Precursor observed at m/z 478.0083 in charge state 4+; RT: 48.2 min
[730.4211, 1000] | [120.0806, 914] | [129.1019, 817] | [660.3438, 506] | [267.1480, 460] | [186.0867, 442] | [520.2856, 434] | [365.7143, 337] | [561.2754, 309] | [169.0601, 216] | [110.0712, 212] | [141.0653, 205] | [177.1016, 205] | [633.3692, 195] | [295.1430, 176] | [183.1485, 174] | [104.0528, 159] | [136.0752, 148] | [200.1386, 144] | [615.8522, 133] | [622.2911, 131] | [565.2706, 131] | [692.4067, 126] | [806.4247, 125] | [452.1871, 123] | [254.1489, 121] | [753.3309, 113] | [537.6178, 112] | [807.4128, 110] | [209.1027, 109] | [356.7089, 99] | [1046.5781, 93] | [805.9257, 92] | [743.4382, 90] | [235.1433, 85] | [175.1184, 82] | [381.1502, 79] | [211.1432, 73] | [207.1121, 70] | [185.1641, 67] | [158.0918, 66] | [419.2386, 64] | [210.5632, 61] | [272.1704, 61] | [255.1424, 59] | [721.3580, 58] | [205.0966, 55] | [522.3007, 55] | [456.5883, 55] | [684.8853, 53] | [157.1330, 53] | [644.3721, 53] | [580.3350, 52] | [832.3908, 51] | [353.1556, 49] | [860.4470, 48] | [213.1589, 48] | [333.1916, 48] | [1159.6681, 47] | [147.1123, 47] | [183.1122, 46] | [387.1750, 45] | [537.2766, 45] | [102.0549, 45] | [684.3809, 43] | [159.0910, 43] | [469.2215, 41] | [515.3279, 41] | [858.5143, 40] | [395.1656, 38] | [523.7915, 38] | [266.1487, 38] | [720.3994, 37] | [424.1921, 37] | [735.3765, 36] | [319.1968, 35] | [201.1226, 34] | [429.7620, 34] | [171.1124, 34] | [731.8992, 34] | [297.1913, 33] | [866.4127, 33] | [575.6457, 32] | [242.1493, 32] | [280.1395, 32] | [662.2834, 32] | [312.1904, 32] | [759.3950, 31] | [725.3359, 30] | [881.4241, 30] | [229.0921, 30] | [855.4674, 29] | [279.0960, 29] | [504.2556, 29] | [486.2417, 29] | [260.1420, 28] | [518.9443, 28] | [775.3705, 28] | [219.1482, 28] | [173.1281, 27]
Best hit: ANIGDAHALGMKPLTFPR
Certainty: very high
Mods: none; Elemental formula: C85H137N25O23S; Intensity explained: 51%; Backbone bonds with an ion: 13 of 17; Order not shown by the fragments: A1-N2, G4-A6, G10-M11
Peaks accounted for: 175.12 (y1); 272.17 (y2); 419.24 (y3); 520.29 (y4); 633.37 (y5); 730.42 (y6); 365.71 (y6++); 858.51 (y7); 429.76 (y7++); 1046.58 (y9); 523.79 (y9++); 1159.67 (y10); 580.34 (y10++); 615.85 (y11++); 684.38 (y12++); 456.59 (y12+++); 805.93 (y15++); 537.62 (y15+++); 186.09 (b2); 255.14 (y2-NH3); 356.71 (y6-H2O++); 169.06 (b2-NH3); 662.28 (b7-NH3); 158.09 (a2); 171.11 (int IG); 183.15 (int PL-CO); 209.10 (int AH); 211.14 (int PL); 242.15 (int ALG); 260.14 (int MK); 280.14 (int AHA); 312.19 (int PLT); 381.15 (int GDAH); 395.17 (int DAHA); 104.05 (M immonium); 110.07 (H immonium); 120.08 (F immonium); 684.89 (y12++ 13C); 806.42 (y15++ 13C)

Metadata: The sample comes from Actinia fragacea. Experimental condition: material: nematocysts; extract: SDT buffer protein extract, trypsin digest. The enzyme used for digestion was trypsin. Analysis was carried out on Q Exactive HF.